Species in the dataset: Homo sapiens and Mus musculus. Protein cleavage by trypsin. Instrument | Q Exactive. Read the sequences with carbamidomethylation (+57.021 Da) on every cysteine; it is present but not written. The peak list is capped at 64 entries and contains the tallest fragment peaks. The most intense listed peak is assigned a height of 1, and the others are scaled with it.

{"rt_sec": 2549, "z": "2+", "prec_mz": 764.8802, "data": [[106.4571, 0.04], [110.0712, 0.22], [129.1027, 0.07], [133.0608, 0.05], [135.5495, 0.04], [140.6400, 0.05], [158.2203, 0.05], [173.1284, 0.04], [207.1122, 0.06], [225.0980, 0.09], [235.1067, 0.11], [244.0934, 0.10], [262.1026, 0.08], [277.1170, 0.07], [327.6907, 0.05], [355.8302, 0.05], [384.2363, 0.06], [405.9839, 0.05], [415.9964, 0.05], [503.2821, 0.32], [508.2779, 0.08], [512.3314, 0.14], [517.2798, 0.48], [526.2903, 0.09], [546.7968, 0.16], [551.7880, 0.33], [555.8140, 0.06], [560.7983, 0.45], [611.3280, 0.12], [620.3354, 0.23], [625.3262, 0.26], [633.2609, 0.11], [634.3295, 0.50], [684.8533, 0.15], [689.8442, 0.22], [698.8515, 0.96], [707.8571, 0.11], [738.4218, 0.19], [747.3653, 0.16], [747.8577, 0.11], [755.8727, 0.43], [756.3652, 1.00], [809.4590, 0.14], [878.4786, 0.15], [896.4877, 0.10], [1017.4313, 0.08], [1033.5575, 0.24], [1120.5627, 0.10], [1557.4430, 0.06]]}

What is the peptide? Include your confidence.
{"GGLRKPEASHSFEN": "secure"}

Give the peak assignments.
ion	m/z
y1+	133.06
y2+	262.10
y5+	633.26
y9+	1017.43
y12++	707.86
b4+	384.24
b5+	512.33
b7+	738.42
b8+	809.46
b9+	896.49
b10+	1033.56
b10++	517.28
b11++	560.80
b12++	634.33
b13++	698.85
y2-H2O+	244.09
b9-H2O+	878.48
b10-H2O++	508.28
b11-H2O++	551.79
b12-H2O++	625.33
b13-H2O++	689.84
precursor-H2O++	755.87
precursor-NH3++	756.37
SF-CO internal	207.11
SH internal	225.10
SF internal	235.11
FE internal	277.12
immonium H	110.07